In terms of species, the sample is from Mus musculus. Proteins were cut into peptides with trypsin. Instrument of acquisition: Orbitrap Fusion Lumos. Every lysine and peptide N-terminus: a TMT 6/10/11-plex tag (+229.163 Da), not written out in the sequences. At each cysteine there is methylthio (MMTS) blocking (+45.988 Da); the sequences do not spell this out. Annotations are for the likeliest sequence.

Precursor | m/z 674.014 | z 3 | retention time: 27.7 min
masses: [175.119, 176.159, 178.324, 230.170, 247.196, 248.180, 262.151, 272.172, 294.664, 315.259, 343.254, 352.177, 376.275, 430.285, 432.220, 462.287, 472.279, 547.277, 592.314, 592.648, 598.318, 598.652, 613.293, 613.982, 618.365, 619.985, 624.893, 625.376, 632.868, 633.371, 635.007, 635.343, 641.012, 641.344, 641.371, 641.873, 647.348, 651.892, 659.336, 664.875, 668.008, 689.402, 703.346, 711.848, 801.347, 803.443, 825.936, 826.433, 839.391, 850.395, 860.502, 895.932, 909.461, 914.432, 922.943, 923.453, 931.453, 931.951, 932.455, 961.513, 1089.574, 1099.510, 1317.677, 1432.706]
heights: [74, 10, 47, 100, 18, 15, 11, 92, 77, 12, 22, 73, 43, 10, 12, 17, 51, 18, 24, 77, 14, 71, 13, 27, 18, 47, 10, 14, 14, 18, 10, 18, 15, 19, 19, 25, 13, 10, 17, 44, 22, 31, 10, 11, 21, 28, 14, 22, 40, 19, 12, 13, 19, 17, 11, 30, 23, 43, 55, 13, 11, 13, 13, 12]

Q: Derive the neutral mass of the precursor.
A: Take the m/z, subtract 1.00728, multiply what remains by 3, and you get 2019.020 Da.

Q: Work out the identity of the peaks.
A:
m/z 230.170: cleaved tag
m/z 294.664: y4 2+
m/z 175.119: y1
m/z 352.177: y5 2+
m/z 839.391: y15 2+
m/z 689.402: b5
m/z 923.453: b15 2+
m/z 803.443: b6
m/z 931.453: y7
m/z 668.008: precursor-H2O 3+
m/z 343.254: b1
m/z 801.347: y6-NH3
m/z 618.365: b4
m/z 914.432: y7-NH3
m/z 961.513: b8
m/z 1317.677: b11
m/z 1099.510: y9-NH3
m/z 315.259: a1
m/z 1432.706: b12
m/z 432.220: y3
m/z 1089.574: b9
m/z 430.285: b2
m/z 703.346: y5

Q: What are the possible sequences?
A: LSTSANTGQIDDRQER
How sure: firm, 99%
Close rivals: none close